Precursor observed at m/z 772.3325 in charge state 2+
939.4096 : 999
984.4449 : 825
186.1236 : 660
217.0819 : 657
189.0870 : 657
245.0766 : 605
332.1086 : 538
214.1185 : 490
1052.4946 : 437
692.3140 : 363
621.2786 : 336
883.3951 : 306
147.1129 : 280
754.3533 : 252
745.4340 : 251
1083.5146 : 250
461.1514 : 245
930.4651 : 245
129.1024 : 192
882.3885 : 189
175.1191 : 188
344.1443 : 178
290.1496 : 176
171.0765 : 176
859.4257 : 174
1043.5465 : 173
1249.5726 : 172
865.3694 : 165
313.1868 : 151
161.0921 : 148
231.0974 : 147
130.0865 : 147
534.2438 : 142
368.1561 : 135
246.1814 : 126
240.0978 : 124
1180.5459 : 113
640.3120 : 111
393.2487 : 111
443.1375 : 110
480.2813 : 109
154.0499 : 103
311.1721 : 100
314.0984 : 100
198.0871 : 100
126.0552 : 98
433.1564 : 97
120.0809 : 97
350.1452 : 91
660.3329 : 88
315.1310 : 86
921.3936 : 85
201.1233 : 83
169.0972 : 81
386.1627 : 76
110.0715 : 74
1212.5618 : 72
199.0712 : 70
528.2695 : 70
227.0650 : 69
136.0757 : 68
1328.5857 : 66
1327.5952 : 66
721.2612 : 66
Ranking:
1) SEDEVTENC[+57.0215]SFVK, 0.99
PTMs: carbamidomethylation on C9 | Formula: C63H98N16O27S | Monoisotopic mass: 1542.6508 Da | Error: -0.2 ppm | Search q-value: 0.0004 | Measured neutral mass: 1542.650 Da | Residues whose order the peaks leave open: S1-E2
What each peak is: 120.0809 F immonium, 129.1024 y1-H2O, 130.0865 y1-NH3, 147.1129 y1, 189.0870 a2, 199.0712 b2-H2O, 217.0819 b2, 246.1814 y2, 314.0984 b3-H2O, 332.1086 b3, 344.1443 internal DEV, 393.2487 y3, 433.1564 a4, 443.1375 b4-H2O, 461.1514 b4, 480.2813 y4, 640.3120 y5, 754.3533 y6, 883.3951 y7, 984.4449 y8, 1083.5146 y9, 1212.5618 y10

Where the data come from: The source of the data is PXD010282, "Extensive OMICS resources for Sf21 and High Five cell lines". Species listed for the study: Spodoptera frugiperda and Trichoplusia ni. The sample: strain: Sf21; material: cells; extract: tryptic peptides, high pH reversed-phase prefractionated; method: MaxQuant Andromeda peak list, HCD FTMS. Proteins were proteolysed with trypsin. Fragments with a clear isotope pattern were recalculated as singly charged ions.